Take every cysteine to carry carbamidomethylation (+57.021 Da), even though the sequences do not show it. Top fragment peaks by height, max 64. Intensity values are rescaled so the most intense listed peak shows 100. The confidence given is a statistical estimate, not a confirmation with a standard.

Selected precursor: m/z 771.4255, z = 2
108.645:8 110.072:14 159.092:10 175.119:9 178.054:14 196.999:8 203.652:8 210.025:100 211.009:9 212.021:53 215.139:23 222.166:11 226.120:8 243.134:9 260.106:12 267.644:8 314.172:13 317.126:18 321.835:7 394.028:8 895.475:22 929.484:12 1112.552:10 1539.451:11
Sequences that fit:
1. EIAVSIYNHGGLIR (prob. 0.90)
Elemental formula: C69H112N20O20
Intensity explained: 20%
Bonds covered: 4 of 13
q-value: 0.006
Protein: Ribosomal protein S6 (LtaPh_3404400, A0A640KX95)
Position in protein: 24-37
Protein's organism: Leishmania tarentolae
Neutral mass: 1540.836 Da
Stretches of unproven order: E1-I2, V4-I6, Y7-I13
Interpreted peaks: 175.119 is y1, 929.484 is y8, 243.134 is b2, 314.172 is b3, 215.139 is a2, 110.072 is H immonium

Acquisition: The study's record names Leishmania tarentolae and Trypanosoma cruzi cruzi. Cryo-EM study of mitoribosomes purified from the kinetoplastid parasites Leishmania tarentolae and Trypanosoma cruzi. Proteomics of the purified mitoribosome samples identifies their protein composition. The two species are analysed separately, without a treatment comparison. Enzymatic digestion was performed using trypsin. Which instrument? Q Exactive.